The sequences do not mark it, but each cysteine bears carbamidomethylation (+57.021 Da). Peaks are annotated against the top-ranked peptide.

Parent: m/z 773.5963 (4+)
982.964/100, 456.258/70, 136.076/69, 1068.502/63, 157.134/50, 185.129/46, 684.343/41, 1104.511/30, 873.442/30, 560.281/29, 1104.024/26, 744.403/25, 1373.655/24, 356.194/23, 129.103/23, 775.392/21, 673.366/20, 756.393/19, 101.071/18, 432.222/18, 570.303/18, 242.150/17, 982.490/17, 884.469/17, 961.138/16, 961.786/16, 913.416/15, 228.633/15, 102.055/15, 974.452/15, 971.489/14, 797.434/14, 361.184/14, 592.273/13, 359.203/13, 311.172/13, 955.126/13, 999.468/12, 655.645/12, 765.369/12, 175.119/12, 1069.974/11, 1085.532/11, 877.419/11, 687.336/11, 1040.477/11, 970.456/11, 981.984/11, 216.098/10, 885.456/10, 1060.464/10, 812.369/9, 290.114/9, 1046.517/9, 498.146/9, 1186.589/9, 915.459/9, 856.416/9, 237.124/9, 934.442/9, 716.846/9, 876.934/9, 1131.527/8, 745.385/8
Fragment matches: y1 at 175.119, y3 at 359.203, y4 at 456.258, y4^2 at 228.633, y5 at 570.303, y6 at 684.343, y7 at 797.434, y8 at 884.469, y9 at 971.489, y10 at 1085.532, y11 at 1186.589, y18^2 at 999.468, y10-NH3 at 1068.502, b3-H2O at 290.114, E immonium at 102.055, Y immonium at 136.076
Putative peptide: GSYSYGTSYGAPYGTTYETNSSINNPPSR (prob. 90%)
Modified residues: none | Chemical formula: C134H191N35O50 | Monoisotopic mass: 3090.3479 Da | Intensity explained: 32% | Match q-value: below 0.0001

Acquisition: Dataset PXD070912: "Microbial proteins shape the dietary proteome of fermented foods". Proteins were proteolysed with trypsin. MS instrument: Orbitrap Exploris 480 | fragmentation: HCD.